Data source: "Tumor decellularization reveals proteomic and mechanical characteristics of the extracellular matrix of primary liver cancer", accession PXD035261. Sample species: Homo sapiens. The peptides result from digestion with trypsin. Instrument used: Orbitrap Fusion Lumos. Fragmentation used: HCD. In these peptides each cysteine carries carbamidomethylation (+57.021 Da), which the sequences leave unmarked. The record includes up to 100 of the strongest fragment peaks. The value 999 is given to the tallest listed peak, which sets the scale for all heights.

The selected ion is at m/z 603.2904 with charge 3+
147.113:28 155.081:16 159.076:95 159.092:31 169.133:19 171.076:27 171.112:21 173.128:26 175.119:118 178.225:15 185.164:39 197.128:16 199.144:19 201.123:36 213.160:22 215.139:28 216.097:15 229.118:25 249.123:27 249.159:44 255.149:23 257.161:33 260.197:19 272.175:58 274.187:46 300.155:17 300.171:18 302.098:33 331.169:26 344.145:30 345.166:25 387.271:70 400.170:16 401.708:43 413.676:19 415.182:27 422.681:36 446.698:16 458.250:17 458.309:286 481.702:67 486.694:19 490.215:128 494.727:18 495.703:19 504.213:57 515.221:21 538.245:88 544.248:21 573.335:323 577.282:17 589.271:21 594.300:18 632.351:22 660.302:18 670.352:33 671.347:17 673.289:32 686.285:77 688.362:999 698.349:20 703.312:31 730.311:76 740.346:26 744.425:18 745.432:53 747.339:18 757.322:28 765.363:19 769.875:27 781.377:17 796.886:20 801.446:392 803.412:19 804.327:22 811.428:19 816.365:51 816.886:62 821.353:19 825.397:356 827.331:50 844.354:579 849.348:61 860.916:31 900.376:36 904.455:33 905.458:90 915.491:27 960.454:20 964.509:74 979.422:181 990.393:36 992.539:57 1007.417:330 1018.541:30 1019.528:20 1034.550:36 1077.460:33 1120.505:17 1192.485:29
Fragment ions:
175.119 → y1+
274.187 → y2+
387.271 → y3+
458.309 → y4+
573.335 → y5+
688.362 → y6+
801.446 → y7+
964.509 → y8+
796.886 → y14++
825.397 → y15++
860.916 → y16++
159.076 → b2+
216.097 → b3+
544.248 → b6+
673.289 → b7+
730.311 → b8+
844.354 → b9+
422.681 → b9++
1007.417 → b10+
504.213 → b10++
1120.505 → b11+
257.161 → y2-NH3+
670.352 → y6-H2O+
816.886 → y15-NH3++
827.331 → b9-NH3+
413.676 → b9-H2O++
990.393 → b10-NH3+
495.703 → b10-NH3++
816.365 → a9+
979.422 → a10+
185.164 → int. LV-CO
201.123 → int. LD-CO
213.160 → int. LV
229.118 → int. LD
300.155 → int. DAL
302.098 → int. DEG
344.145 → int. LDD
415.182 → int. LDDA
Candidates:
1. SAGGRDEGNYLDDALVR: confident
Formula: C74H118N24O29 | Theoretical neutral mass: 1806.8497 Da | Error: -0.2 ppm | Explained intensity: 71% | Cleavages seen: 14 of 16 | Species: Homo sapiens | Neutral mass: 1806.849 Da | Order taken from the database: G4-D6